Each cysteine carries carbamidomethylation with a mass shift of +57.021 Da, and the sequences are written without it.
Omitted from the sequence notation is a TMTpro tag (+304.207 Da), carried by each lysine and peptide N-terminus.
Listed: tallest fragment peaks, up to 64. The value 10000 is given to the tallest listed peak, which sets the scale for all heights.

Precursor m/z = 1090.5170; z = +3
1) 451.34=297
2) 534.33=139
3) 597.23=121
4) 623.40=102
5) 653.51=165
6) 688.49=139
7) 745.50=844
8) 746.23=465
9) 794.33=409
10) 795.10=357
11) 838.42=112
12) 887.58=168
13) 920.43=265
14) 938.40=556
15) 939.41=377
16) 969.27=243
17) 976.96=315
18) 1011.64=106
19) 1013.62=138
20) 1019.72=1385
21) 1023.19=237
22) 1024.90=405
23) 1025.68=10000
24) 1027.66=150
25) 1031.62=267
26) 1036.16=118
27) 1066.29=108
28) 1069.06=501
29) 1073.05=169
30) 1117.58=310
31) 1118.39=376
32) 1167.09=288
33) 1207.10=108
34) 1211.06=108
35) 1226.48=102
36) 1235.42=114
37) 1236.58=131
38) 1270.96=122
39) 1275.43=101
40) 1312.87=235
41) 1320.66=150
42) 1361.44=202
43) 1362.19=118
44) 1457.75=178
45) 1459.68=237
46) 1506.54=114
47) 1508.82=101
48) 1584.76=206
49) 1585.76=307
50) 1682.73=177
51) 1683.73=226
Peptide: ASAPEKLS[Phospho]DGEYIS[Phospho]DGEEGDK 80%; else ASAPEKLS[Phospho]DGEY[Phospho]ISDGEEGDK 15%
Same sequence; the site is what is uncertain.
Neutral mass: 3268.529 Da
Ion assignments (top candidate): 1025.68 is b13^2; 745.50 is b9-H3PO4^2; 938.40 is y6; 794.33 is b9^2; 939.41 is y6 M+1; 976.96 is b13-H3PO4^2; 1117.58 is b15-H3PO4^2; 451.34 is y1; 969.27 is b12^2; 1683.73 is y12 M+1; 1584.76 is y12-H3PO4; 1361.44 is b20-H3PO4^2; 1682.73 is y12

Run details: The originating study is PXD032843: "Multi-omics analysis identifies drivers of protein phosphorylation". The analysed material came from Mus musculus. Conditions of this sample: strain: Collaborative Cross strains (mixed in multiplex); material: kidney; treatment: fasted 6 hours; extract: Fe-NTA phosphopeptide enrichment; multiplexed samples: male and female mice of 58 Collaborative Cross strains plus pooled reference. Proteins were subjected to digestion with Lys-C. Fragmentation: CID. MS2 resolution: low (0.5 m/z tolerance).